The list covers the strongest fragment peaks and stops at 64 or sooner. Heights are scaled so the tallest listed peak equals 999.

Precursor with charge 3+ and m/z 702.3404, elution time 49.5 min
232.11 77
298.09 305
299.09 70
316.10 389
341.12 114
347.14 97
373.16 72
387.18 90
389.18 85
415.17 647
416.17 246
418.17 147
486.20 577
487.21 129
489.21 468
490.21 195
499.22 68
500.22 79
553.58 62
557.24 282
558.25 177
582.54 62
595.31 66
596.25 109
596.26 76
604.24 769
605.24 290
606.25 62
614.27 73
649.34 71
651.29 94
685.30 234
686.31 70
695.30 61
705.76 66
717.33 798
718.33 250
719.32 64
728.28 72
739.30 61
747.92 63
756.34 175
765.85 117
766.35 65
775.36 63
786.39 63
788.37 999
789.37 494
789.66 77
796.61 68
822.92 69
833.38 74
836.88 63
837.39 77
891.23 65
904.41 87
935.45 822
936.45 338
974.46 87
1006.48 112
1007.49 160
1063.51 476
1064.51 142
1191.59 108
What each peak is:
232.11 y2
298.09 b2-H2O
316.10 b2
347.14 y3
387.18 a3
415.17 b3
416.17 b3 M+1
418.17 y4
486.20 b4
487.21 b4 M+1
489.21 y5
490.21 y5 M+1
557.24 b5
596.25 y12 2+
604.24 y6
605.24 y6 M+1
685.30 b6
686.31 b6 M+1
717.33 y7
718.33 y7 M+1
765.85 y15-H2O 2+
775.36 y15 2+
786.39 b7
788.37 y8
789.37 y8 M+1
836.88 y17-H2O 2+
935.45 y9
936.45 y9 M+1
1006.48 y10
1063.51 y11
1064.51 y11 M+1
1191.59 y12
Top hit: [+42.0106]-SWVAAQTQQGAFALDAADGR
Conf.: firm
Next best: n/a
PTMs: acetylation on the N-terminus; Formula: C91H137N27O31; Error: +0.9 ppm; Bonds covered: 17 of 19; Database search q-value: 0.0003; Residues the ladder does not order: S1-W2, G19-R20

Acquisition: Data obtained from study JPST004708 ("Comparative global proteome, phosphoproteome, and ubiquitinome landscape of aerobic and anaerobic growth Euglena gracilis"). Organism: Euglena gracilis. Sample conditions: strain: NIES-48; material: cells; treatment: anaerobic (sealed, dark, no shaking, 2 days); medium: nitrogen-free modified Cramer-Myers medium pH 3.5; extract: K-epsilon-GG ubiquitin remnant peptide enrichment; method: timsTOF HT, 60 min gradient, DDA. Digestion enzyme: trypsin. Fragment masses are of low resolution, good to about 0.5 m/z.